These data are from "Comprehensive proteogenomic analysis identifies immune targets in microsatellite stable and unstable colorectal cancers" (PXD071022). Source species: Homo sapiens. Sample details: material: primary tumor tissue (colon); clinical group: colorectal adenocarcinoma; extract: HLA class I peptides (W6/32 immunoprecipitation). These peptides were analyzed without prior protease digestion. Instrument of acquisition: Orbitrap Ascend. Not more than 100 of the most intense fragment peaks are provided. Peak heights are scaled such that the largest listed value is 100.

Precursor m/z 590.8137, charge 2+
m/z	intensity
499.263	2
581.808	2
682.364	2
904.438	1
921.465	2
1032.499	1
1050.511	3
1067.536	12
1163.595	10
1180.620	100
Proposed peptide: NRLDRHEQI (confidence 90%)
Modifications: none; Elemental formula: C48H81N19O16; Calculated mass: 1179.6109 Da; Precursor mass error: +1.7 ppm; Intensity explained: 82%; Backbone bonds with an ion: 2 of 8; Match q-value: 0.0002; Order not fixed by the main ion series: N1-D4, R5-E7, Q8-I9
Fragment annotation: 1180.620 parent+; 921.465 b7+; 499.263 b4+; 581.808 parent-H2O++; 682.364 y5+; 1032.499 b8-NH3+; 904.438 b7-NH3+